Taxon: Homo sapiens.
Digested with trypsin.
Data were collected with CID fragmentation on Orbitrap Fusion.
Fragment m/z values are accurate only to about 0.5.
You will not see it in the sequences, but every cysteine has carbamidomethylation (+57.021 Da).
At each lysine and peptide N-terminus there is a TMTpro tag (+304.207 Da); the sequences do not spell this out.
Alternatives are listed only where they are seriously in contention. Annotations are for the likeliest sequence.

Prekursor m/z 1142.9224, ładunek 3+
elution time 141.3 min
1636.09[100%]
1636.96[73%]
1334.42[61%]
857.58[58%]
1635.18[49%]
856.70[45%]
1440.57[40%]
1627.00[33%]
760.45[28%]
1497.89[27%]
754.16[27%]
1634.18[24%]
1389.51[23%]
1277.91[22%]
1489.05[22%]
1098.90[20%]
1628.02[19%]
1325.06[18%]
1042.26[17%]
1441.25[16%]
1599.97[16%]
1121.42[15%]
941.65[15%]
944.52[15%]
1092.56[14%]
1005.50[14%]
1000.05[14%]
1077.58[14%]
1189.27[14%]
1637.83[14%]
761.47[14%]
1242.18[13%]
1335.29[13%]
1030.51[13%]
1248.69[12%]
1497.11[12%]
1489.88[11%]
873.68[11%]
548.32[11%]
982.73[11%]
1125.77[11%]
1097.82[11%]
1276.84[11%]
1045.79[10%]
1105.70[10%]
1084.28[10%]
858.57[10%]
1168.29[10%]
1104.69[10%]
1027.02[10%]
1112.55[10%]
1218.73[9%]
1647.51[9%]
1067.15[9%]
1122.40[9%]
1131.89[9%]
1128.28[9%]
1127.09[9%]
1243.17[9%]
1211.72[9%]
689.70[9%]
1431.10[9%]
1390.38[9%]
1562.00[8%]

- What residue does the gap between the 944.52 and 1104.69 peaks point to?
  For a gap of 160.17, the match is cysteine (C) with carbamidomethylation, with residue mass 160.03.

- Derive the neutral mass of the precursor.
  With 1.00728 as the proton mass, (m/z − 1.00728) × 3 = 3425.745 Da.

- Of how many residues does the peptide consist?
  Length: 24 residues.

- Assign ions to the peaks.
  {"1334.42": "y_20^2+", "1440.57": "y_22^2+", "760.45": "b_4", "754.16": "y_10^2+", "1389.51": "b_21^2+", "1277.91": "y_19^2+", "941.65": "y_13^2+", "944.52": "b_6", "1092.56": "y_7", "1005.50": "y_6", "761.47": "b_4 iso1", "1242.18": "y_18^2+", "1248.69": "y_8", "1497.11": "y_23^2+", "548.32": "b_2", "1105.70": "y_16^2+", "1168.29": "b_17^2+", "1104.69": "b_7", "1211.72": "b_18^2+"}

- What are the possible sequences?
  ENPDLACLQSIIFDEERSPEEQAK, 0.99

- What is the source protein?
  Tetratricopeptide repeat protein 4 (TTC4, O95801), residues 57 to 80.